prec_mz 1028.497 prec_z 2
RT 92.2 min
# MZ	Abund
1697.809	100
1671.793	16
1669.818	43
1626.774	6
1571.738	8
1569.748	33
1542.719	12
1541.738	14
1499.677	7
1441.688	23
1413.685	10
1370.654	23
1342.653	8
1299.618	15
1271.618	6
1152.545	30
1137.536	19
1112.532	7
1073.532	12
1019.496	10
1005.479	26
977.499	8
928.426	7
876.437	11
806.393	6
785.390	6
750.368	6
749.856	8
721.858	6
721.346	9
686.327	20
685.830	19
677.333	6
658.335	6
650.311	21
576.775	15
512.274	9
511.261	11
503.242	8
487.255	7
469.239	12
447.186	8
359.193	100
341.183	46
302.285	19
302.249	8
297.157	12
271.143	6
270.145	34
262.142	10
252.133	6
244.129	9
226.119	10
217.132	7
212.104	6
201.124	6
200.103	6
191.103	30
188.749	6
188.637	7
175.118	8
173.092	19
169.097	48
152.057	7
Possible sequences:
* RAGPEFFAEFFAAGAQPATA (0.99)
Calculated mass: 2054.9850 Da | Intensity explained: 75% | Backbone bonds with an ion: 13 of 19 | From protein: hydroxymethylbilane synthase (PBGD, D7FMY2) | Protein positions: 354-373 | Species: Ectocarpus siliculosus | Order taken from the database: R1-E5, F7-A8, T19-A20
Assigned peaks: 191.103 y2 | 262.142 y3 | 359.193 y4 | 487.255 y5 | 511.261 b5 | 658.335 b6 | 876.437 b8 | 1005.479 b9 | 1152.545 b10 | 576.775 b10(2+) | 1299.618 b11 | 650.311 b11(2+) | 1370.654 b12 | 685.830 b12(2+) | 1441.688 b13 | 721.346 b13(2+) | 749.856 b14(2+) | 1569.748 b15 | 1697.809 b16 | 173.092 y2-H2O | 244.129 y3-H2O | 341.183 y4-H2O | 469.239 y5-H2O | 1271.618 a11 | 1342.653 a12 | 1669.818 a16 | 1019.496 precursor-H2O(2+) | 169.097 int. PA | 200.103 int. AQ | 226.119 int. QP | 252.133 int. PAT-H2O | 270.145 int. PAT | 297.157 int. AQP | 686.327 b12(2+) 13C

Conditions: Sampled organism(s): Ectocarpus siliculosus. Sample conditions: strain: Ec32; material: histones from isolated nuclei; extract: acid-extracted histones, SDS-PAGE gel band, protease digest. Enzyme used for proteolysis: trypsin. Recorded with HCD fragmentation (instrument: Q Exactive HF-X).